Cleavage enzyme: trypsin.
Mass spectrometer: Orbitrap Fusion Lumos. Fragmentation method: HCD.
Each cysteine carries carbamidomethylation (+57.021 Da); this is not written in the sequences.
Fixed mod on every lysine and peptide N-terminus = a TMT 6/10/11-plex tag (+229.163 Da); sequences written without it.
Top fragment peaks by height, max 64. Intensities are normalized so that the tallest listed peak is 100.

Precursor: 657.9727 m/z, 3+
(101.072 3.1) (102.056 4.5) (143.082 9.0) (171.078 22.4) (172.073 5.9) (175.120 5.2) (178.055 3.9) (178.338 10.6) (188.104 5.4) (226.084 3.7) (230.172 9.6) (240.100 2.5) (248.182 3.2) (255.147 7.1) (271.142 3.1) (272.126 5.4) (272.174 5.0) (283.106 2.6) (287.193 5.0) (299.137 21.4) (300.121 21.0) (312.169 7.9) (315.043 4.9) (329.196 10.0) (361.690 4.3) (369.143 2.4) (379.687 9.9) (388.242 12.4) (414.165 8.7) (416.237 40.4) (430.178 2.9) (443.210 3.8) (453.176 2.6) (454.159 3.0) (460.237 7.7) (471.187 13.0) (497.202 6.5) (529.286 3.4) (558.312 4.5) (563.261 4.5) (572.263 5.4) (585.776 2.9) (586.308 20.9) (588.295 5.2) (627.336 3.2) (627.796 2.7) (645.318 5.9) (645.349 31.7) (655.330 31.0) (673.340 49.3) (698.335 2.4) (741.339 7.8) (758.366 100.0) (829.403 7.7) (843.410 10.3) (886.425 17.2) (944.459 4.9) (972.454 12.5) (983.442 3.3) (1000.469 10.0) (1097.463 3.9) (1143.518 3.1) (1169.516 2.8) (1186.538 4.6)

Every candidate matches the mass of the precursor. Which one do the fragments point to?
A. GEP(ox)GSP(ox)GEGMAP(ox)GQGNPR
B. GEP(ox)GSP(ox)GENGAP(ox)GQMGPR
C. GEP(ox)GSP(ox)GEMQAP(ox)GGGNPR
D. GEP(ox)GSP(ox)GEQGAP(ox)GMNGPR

B, which is GEP(ox)GSP(ox)GENGAP(ox)GQMGPR.

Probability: 90%
Interpreted peaks:
Imm-Q 101.07
Imm-E 102.06
int(P(ox)G-CO) 143.08
int(P(ox)G) 171.08
int(NG) 172.07
y1 175.12
whole tag 230.17
y2-NH3 255.15
y2 272.17
b1 287.19
int(P(ox)GQ) 299.14
int(EP(ox)G) 300.12
y3-NH3 312.17
y3 329.20
y7++ 379.69
a2 388.24
int(P(ox)GEN) 414.17
b2 416.24
int(P(ox)GQM) 430.18
y4-NH3 443.21
y4 460.24
int(P(ox)GENG) 471.19
b3 529.29
a4 558.31
b4 586.31
y5 588.30
y6 645.32
a5 645.35
b5-H2O 655.33
b5 673.34
y7-NH3 741.34
y7 758.37
y8 829.40
b7 843.41
y9 886.43
a8 944.46
b8 972.45
y10-NH3 983.44
y10 1000.47
b10 1143.52
y12-NH3 1169.52
y12 1186.54